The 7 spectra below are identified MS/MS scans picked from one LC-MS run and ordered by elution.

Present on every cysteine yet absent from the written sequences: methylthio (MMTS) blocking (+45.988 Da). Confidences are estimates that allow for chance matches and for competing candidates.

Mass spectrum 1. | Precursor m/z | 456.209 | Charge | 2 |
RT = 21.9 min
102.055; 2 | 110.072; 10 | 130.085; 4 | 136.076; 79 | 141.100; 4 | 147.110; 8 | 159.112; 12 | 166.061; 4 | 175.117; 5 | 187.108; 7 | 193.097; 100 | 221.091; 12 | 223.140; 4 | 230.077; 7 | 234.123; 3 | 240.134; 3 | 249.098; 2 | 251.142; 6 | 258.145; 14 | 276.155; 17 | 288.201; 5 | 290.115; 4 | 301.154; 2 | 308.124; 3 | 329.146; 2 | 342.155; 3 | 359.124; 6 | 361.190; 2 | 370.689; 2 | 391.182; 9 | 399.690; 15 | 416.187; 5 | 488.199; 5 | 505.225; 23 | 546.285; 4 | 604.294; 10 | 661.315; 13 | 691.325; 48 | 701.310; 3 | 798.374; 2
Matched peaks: 147.110: y1, 276.155: y2, 391.182: y3, 505.225: y4, 604.294: y5, 691.325: y6, 221.091: b2, 308.124: b3, 130.085: y1-17, 258.145: y2-18, 488.199: y4-17, 290.115: b3-18, 193.097: a2, 159.112: internal-SV-28, 187.108: internal-SV, 230.077: internal-ND, 329.146: internal-VND, 102.055: imm E, 136.076: imm Y
Putative IDs:
* GYSVNDEK, 99%
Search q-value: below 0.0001

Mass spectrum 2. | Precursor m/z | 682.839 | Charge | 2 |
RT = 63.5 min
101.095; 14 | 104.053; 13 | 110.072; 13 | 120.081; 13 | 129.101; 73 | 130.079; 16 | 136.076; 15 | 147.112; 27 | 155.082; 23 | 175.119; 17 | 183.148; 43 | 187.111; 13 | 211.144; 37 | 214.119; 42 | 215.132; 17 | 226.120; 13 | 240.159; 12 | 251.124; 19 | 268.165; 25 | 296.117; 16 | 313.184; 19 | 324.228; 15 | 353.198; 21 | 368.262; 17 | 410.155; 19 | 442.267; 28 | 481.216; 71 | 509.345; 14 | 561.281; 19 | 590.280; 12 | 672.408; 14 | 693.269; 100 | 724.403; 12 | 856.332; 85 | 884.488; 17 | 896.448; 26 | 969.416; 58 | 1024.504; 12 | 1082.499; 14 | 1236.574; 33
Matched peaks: 147.112: y1, 410.155: y4, 693.269: y7, 856.332: y8, 969.416: y9, 1082.499: y10, 590.280: y11(2+), 1236.574: y12, 509.345: b5, 672.408: b6, 884.488: b8, 129.101: y1-18, 268.165: internal-GPI, 324.228: internal-PII, 136.076: imm Y
Putative IDs:
* KGPIIYPDAGGCK, 99%
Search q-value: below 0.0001

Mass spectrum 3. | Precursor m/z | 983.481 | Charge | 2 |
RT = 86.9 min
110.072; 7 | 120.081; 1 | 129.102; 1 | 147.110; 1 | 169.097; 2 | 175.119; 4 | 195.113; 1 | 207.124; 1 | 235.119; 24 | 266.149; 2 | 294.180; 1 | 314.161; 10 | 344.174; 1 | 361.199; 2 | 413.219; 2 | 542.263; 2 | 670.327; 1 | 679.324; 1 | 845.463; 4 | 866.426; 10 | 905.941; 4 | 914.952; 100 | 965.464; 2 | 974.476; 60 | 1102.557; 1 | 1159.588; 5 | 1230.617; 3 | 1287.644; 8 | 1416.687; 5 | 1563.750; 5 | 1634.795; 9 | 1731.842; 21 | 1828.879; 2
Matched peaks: 175.119: y1, 361.199: y2, 845.463: y7, 1102.557: y9, 1159.588: y10, 1230.617: y11, 1287.644: y12, 1416.687: y13, 1563.750: y14, 1634.795: y15, 1731.842: y16, 866.426: y16(2+), 1828.879: y17, 914.952: y17(2+), 235.119: b2, 679.324: b6, 344.174: y2-17, 905.941: y17-18(2+), 314.161: b3-18, 207.124: a2, 974.476: p-18(2+), 169.097: internal-PA, 195.113: internal-PP, 266.149: internal-PPA, 413.219: internal-PPAF, 542.263: internal-PPAFE, 110.072: imm H, 120.081: imm F
Putative IDs:
* HPPAFEGAGQESGLQVWR, 99%
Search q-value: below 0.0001

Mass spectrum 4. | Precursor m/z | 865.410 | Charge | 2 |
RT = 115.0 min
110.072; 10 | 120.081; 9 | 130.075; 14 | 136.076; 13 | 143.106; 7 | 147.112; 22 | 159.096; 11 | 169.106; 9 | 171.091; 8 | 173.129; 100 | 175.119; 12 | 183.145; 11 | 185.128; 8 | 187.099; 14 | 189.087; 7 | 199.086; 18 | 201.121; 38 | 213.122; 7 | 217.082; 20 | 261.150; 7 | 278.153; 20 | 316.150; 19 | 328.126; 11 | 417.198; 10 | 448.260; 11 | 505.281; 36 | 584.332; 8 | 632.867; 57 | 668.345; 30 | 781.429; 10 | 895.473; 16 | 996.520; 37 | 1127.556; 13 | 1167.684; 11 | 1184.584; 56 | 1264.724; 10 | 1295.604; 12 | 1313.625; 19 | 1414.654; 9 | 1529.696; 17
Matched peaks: 147.112: y1, 278.153: y2, 448.260: y4, 505.281: y5, 668.345: y6, 781.429: y7, 895.473: y8, 996.520: y9, 1127.556: y10, 1184.584: y11, 1313.625: y12, 1529.696: y14, 201.121: b2, 316.150: b3, 417.198: b4, 1295.604: y12-18, 173.129: a2, 189.087: internal-DT-28, 217.082: internal-DT, 136.076: imm Y
Putative IDs:
* SIDTEGMTNLYGGIMK, 99%
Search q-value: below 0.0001

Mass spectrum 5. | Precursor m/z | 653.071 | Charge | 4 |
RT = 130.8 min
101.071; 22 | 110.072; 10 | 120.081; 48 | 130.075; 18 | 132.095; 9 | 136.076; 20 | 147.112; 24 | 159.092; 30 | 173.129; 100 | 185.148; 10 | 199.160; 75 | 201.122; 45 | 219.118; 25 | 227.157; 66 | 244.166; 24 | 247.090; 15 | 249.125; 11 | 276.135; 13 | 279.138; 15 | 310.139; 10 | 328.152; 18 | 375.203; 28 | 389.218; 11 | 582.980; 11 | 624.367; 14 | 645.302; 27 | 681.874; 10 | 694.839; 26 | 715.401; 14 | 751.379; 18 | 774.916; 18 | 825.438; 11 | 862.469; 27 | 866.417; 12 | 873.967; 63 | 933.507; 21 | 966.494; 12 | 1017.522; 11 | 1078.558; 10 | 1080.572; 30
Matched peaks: 147.112: y1, 624.367: y12(2+), 681.874: y13(2+), 774.916: y14(2+), 825.438: y15(2+), 873.967: y16(2+), 582.980: y16(3+), 1017.522: y18(2+), 201.122: b2, 173.129: a2, 110.072: imm H, 159.092: imm W
Putative IDs:
* SLCPETWPTWDGRPHDGVAVLVK, 90%
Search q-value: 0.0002

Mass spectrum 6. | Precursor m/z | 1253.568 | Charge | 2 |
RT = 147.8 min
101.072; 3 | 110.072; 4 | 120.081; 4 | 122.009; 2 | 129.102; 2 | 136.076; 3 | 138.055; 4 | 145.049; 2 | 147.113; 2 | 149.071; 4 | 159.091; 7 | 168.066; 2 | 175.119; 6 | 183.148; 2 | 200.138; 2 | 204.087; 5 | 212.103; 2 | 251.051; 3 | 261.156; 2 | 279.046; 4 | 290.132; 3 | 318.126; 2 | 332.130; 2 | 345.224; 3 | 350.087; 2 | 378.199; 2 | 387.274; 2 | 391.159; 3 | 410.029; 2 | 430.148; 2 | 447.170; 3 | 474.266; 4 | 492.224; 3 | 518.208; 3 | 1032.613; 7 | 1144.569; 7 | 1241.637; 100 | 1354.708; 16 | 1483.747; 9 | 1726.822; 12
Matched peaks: 175.119: y1, 345.224: y3, 474.266: y4, 1144.569: y10, 1241.637: y11, 1354.708: y12, 1483.747: y13, 1726.822: y15, 318.126: b2, 447.170: b3, 518.208: b4, 290.132: a2, 159.091: imm W
Putative IDs:
* WMEACLNEELPPTTELEEGLR, 99%
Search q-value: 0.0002

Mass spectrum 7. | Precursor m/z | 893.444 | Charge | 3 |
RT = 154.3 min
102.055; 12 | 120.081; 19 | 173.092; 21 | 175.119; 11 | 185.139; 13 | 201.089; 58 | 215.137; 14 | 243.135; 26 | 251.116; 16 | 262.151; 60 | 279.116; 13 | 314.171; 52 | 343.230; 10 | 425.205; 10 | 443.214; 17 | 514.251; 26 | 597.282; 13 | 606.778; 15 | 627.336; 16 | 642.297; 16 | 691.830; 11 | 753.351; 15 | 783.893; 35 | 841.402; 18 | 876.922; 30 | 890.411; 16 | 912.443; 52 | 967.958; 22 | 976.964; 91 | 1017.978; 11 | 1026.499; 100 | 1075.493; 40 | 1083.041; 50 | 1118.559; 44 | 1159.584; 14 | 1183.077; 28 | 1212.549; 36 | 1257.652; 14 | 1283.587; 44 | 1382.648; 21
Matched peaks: 175.119: y1, 262.151: y2, 753.351: y7, 890.411: y8, 1075.493: y10, 1212.549: y11, 606.778: y11(2+), 1283.587: y12, 642.297: y12(2+), 1382.648: y13, 691.830: y13(2+), 783.893: y15(2+), 841.402: y16(2+), 876.922: y17(2+), 912.443: y18(2+), 976.964: y19(2+), 1026.499: y20(2+), 1083.041: y21(2+), 1118.559: y22(2+), 1183.077: y23(2+), 201.089: b2, 314.171: b3, 443.214: b4, 514.251: b5, 627.336: b6, 967.958: y19-18(2+), 1017.978: y20-17(2+), 425.205: b4-18, 173.092: a2, 243.135: internal-EL, 102.055: imm E
Putative IDs:
* AELEALVEAADALVAHGQHGVYGDSR, 99%
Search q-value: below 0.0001

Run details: The sample was taken from Gallus gallus. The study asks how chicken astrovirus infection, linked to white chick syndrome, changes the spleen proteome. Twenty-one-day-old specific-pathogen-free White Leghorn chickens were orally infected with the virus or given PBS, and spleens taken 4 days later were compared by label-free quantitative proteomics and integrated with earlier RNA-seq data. Sample details: strain: specific-pathogen-free White Leghorn; material: spleen; time: 4 days post-infection. For digestion, trypsin was used. The data come from Q Exactive.